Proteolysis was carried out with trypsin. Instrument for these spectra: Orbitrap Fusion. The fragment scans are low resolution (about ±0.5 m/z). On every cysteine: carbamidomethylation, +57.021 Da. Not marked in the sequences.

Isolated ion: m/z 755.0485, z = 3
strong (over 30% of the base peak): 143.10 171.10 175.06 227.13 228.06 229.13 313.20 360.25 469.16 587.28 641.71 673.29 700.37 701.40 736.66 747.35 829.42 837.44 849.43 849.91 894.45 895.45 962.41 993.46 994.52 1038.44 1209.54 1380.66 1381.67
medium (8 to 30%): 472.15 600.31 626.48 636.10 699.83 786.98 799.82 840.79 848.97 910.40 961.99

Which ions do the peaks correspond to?
175.06: y1+, 360.25: y4+, 587.28: y6+, 700.37: y7+, 837.44: y8+, 894.45: y9+, 993.46: y10+, 1209.54: y12+, 1380.66: y14+, 848.97: y17++, 962.41: y19++, 641.71: y19+++, 171.10: b2+, 228.06: b3+, 636.10: b13++, 143.10: a2+, 895.45: y9+ isotope

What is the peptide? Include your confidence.
AVGLPEGQMGNSEVGHLNIGAGR, probability 99%

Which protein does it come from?
2,3-bisphosphoglycerate-independent phosphoglycerate mutase (gpmI, Q117D6), residues 54 to 76.

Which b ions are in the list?
b2, b3 and b13.

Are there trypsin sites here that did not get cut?
Missed sites: 0.